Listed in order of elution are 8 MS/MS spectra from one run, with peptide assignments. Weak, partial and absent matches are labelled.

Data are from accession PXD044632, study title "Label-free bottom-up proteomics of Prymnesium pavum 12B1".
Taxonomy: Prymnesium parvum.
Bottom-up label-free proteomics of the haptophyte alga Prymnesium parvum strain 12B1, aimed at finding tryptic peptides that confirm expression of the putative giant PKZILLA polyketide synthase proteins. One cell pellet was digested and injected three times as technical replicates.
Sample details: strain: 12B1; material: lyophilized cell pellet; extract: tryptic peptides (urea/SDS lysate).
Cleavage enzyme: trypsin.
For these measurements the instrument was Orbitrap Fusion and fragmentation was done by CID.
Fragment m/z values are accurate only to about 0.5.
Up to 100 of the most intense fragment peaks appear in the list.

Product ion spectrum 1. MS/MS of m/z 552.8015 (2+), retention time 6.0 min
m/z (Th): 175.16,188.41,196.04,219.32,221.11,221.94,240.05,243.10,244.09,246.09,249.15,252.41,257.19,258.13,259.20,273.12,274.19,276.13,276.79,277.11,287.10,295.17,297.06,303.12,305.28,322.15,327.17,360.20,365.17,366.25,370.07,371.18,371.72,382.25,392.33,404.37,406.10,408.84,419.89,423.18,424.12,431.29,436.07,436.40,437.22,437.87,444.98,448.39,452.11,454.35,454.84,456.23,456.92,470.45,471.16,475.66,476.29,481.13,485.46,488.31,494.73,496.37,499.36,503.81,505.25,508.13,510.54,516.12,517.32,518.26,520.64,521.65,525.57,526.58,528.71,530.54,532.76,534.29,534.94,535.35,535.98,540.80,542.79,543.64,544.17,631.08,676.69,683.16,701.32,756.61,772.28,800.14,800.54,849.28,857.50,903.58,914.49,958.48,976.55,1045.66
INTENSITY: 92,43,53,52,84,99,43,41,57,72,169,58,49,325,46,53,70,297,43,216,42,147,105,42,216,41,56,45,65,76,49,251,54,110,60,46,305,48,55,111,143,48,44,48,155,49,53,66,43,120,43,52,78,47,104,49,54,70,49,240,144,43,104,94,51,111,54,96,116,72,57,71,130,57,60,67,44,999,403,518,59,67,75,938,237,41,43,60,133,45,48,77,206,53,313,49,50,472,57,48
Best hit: RVNETTVGTK (confidence 95%)
Peaks accounted for: {"305.28": "y3", "404.37": "y4", "488.31": "y5-NH3", "499.36": "b4", "505.25": "y5", "543.64": "prec-H2O++", "701.32": "b6", "800.54": "b7", "857.50": "b8", "958.48": "b9"}

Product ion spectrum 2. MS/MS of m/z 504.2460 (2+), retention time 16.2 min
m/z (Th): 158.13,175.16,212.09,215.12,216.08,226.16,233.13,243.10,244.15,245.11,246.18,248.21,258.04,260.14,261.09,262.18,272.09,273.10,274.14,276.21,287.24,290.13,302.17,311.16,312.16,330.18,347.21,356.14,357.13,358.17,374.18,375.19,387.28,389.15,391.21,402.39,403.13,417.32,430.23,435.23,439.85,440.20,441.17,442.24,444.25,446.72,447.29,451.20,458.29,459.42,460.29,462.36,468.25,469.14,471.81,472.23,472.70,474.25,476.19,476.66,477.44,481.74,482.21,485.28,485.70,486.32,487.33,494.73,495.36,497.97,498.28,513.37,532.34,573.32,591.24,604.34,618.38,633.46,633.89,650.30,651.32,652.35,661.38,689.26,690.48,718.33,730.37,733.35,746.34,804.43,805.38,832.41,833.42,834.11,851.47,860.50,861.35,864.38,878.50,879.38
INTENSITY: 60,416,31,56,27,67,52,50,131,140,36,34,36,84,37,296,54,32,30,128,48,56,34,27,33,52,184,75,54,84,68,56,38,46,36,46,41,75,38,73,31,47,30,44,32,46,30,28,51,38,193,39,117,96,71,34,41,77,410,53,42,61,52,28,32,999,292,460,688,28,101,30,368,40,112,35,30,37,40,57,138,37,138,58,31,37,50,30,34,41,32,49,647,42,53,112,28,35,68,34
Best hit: no peptide assigned

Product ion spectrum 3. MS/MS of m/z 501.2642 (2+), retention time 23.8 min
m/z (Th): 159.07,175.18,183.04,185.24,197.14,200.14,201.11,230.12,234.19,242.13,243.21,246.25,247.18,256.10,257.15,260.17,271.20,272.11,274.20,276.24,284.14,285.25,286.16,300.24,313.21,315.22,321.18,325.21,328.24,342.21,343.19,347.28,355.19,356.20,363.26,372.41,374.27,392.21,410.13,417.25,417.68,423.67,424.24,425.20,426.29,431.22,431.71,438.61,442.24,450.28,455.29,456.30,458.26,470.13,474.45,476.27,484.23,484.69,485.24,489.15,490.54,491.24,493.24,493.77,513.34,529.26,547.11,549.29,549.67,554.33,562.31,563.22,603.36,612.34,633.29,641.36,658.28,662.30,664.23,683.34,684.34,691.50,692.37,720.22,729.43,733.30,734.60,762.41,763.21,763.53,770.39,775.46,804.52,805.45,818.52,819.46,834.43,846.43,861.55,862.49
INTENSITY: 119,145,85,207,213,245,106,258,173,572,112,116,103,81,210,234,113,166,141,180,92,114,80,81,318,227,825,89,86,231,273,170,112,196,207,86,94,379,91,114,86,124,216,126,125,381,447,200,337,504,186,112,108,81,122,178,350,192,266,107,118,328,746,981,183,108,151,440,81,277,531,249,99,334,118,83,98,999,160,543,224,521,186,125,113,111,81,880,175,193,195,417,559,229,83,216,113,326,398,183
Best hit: AAPAEAVGTSK (confidence 75%)
Peaks accounted for: {"234.19": "y2", "392.21": "y4", "491.24": "y5", "562.31": "y6", "563.22": "y6 iso1", "691.50": "y7", "692.37": "y7 iso1", "762.41": "y8", "763.21": "y8 iso1"}

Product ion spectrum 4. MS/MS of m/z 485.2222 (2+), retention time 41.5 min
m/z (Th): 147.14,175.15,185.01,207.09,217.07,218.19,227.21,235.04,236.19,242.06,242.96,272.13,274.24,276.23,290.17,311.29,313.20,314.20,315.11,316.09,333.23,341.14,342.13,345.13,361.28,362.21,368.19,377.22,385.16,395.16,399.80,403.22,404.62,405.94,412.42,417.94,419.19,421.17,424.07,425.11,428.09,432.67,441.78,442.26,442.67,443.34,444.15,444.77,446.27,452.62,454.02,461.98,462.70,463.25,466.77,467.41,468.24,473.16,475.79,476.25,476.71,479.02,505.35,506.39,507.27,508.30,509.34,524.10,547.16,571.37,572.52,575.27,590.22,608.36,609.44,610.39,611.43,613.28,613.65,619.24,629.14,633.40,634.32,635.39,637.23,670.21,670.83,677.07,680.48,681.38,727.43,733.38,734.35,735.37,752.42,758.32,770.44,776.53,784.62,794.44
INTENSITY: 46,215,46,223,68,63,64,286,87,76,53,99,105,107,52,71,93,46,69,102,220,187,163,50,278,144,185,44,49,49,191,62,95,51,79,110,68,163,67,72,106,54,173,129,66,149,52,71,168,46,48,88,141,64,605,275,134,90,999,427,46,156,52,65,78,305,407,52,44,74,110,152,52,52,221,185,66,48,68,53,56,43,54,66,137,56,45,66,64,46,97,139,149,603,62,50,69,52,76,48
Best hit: SFC(+57.02)EIGTR (confidence 95%)
Peaks accounted for: {"175.15": "y1", "207.09": "a2", "217.07": "b2-H2O", "235.04": "b2", "276.23": "y2", "333.23": "y3", "368.19": "y6++", "377.22": "b3-H2O", "395.16": "b3", "441.78": "y7++", "446.27": "y4", "475.79": "prec-H2O++", "524.10": "b4", "575.27": "y5", "619.24": "b5-H2O", "637.23": "b5", "735.37": "y6"}

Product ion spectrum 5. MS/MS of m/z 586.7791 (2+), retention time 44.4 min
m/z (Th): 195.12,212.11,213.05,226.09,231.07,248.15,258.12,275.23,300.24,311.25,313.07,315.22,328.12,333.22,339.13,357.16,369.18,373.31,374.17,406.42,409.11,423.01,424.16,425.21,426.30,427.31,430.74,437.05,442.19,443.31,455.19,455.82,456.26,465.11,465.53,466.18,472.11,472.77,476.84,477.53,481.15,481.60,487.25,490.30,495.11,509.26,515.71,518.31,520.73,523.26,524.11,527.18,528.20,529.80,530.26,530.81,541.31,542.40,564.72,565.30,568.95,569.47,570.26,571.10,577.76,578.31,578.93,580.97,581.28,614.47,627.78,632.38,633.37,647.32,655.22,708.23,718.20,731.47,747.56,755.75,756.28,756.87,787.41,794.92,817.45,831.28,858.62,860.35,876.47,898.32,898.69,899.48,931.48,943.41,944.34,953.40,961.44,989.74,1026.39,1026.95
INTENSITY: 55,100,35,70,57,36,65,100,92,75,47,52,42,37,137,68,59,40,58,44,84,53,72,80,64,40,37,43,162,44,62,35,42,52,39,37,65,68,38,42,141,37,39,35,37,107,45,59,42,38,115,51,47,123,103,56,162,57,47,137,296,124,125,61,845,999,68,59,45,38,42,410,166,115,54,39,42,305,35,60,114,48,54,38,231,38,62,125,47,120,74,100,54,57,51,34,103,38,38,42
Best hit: no confident match

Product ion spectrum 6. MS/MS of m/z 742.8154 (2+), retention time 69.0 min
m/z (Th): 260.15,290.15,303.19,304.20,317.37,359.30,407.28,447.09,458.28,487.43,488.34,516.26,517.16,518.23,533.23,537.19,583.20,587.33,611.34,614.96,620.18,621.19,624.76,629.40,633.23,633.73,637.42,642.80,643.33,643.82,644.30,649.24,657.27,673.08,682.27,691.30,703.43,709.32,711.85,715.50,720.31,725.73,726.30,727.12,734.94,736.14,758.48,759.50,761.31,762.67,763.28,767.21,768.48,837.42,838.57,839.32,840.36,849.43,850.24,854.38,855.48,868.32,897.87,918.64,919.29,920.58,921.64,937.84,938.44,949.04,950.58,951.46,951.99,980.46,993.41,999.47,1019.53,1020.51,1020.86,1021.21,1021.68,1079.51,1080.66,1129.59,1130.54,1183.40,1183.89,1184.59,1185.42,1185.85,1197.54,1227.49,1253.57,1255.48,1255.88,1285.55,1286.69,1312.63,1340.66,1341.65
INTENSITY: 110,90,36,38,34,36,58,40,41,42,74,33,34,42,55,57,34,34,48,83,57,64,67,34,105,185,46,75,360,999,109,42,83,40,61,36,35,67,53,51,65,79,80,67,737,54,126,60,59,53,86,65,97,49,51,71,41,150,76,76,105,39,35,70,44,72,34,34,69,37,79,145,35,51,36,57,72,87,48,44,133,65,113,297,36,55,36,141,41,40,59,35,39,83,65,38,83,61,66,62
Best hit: unknown

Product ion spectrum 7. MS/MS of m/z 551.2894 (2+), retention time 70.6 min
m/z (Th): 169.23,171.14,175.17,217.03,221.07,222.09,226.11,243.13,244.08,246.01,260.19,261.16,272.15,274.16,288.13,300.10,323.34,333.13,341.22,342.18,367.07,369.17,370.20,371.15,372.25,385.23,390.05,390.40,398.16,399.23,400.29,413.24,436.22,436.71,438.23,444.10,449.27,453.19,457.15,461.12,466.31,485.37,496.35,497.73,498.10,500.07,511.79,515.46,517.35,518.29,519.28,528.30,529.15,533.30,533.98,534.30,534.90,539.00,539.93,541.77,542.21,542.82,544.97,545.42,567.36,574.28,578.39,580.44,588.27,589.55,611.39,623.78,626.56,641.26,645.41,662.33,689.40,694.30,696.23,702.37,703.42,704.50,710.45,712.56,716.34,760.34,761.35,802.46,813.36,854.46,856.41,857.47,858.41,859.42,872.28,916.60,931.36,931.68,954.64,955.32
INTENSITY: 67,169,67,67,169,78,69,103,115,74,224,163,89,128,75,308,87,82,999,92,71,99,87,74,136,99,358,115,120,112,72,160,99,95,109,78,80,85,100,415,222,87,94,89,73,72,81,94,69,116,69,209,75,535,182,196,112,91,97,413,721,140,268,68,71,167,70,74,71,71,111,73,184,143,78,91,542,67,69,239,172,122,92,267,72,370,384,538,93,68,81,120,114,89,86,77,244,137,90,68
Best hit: GLELDIAGGEK (confidence 98%)
Peaks accounted for: {"171.14": "b2", "272.15": "a3", "300.10": "b3", "333.13": "y3", "385.23": "a4", "390.05": "y4", "413.24": "b4", "444.10": "y5-NH3", "461.12": "y5", "466.31": "y9++", "528.30": "b5", "529.15": "b5 iso1", "542.21": "prec-H2O++", "574.28": "y6", "641.26": "b6", "689.40": "y7", "694.30": "b7-H2O", "712.56": "b7", "802.46": "y8", "931.36": "y9", "955.32": "b10"}

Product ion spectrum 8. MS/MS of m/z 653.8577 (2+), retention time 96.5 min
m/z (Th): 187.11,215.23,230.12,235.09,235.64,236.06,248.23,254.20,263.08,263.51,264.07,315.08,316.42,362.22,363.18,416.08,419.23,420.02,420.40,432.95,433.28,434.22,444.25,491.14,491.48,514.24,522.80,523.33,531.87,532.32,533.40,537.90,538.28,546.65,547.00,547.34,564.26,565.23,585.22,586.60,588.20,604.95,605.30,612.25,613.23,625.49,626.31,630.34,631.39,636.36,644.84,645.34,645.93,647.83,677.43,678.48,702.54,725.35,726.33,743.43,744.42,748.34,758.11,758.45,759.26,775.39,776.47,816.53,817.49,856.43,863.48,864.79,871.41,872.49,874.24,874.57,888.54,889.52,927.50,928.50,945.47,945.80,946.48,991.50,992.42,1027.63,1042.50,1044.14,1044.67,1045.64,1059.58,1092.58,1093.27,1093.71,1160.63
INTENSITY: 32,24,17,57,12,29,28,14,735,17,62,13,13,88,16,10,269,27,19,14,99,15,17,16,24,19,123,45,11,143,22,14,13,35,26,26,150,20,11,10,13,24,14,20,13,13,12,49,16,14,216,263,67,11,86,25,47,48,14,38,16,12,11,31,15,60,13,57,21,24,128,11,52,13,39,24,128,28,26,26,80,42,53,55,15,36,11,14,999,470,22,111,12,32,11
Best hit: none found